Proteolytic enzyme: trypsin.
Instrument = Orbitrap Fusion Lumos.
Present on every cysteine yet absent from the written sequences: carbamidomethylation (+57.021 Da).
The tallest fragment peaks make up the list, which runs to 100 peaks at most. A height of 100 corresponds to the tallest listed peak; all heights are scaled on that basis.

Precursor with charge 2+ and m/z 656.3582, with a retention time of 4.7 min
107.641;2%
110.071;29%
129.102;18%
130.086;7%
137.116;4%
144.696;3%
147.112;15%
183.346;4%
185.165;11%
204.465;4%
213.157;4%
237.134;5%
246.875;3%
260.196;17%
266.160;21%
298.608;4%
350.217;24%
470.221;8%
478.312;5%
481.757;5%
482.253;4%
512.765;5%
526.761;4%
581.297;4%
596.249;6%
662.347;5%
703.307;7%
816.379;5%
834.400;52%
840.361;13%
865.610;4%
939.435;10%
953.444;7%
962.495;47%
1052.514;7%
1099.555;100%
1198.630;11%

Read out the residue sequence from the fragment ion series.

For precursor m/z 656.3582 and charge 2+: neutral mass 1310.702 Da.

y series read C-terminus first; origin at water plus a proton (19.018):
y1 147.112: +128.094 = K
y2 260.196: +113.084 = L/I
y(n) 662.347: +402.151 = residues left unassigned
y(n) 834.400: +172.053 = a gap, perhaps D + G
y(n) 962.495: +128.095 = K
y(n) 1099.555: +137.060 = H
y(n) 1198.630: +99.075 = V
Last y -> MH+ (whole peptide): 113.08 = L/I

With a proton (1.007) as the starting point, the b ladder from the N-terminus reads:
b2 213.157: +212.150 = a gap, perhaps L/I + V
b3 350.217: +137.060 = H
b4 478.312: +128.095 = K
b(n) 939.435: +461.123 = residues left unassigned
b(n) 1052.514: +113.079 = L/I
Last b ion to MH+ minus water: 241.18 = a gap, perhaps K + L/I

b 939.435 plus y 662.347 differs from the neutral mass plus two protons by 289.07 = a gap, perhaps C(+57.02) + E

What the steps support is LVHK{172.053}{289.07}LLK; they leave the rest open. L stands for leucine or isoleucine, which have the same mass.

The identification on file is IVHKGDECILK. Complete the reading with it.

172.053 Da is GD, whose residues add up to 172.048.
289.07 Da is EC(cam), whose residues add up to 289.073.
Whole peptide: calculated 1310.702 Da, measured 1310.702.

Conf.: secure
Peak identities:
y1	147.112
y2	260.196
y5	662.347
y7	834.400
y8	962.495
y8²⁺	481.757
y9	1099.555
y10	1198.630
b2	213.157
b3	350.217
b4	478.312
b8	939.435
b8²⁺	470.221
b9	1052.514
b9²⁺	526.761
y1-H2O	129.102
y1-NH3	130.086
y7-H2O	816.379
a2	185.165
int(VH)	237.134
int(HK)	266.160
imm. H	110.071